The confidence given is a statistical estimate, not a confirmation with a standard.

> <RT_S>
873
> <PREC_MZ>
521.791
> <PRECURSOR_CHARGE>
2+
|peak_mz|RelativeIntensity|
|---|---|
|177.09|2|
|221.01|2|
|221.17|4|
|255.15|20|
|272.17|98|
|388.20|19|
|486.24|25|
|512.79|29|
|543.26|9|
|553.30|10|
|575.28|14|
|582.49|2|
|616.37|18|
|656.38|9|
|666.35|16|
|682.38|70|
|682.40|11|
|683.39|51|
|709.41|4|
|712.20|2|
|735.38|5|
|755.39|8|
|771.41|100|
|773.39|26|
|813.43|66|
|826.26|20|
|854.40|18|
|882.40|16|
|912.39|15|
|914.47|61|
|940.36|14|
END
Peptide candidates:
1. KTMPVVDPR (99%)
Modifications: none
Share of listed intensity explained: 59%
Backbone bonds with an ion: 5 of 8
Precursor neutral mass: 1041.567 Da
Order taken from the database: P4-V6, P8-R9
Annotated peaks: 272.17 y2 | 682.38 y6 | 813.43 y7 | 914.47 y8 | 656.38 b6 | 771.41 b7 | 255.15 y2-NH3 | 512.79 parent-H2O(2+)

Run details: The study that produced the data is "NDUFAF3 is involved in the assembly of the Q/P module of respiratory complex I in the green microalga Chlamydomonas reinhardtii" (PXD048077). Derived from Chlamydomonas reinhardtii. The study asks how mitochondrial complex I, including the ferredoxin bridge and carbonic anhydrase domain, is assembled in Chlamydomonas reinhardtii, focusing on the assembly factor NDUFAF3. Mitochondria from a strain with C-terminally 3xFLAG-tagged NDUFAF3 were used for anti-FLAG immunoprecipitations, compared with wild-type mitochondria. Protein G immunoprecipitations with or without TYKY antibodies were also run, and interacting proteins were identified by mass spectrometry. The proteins were cleaved with trypsin. Instrument for these spectra: Q Exactive.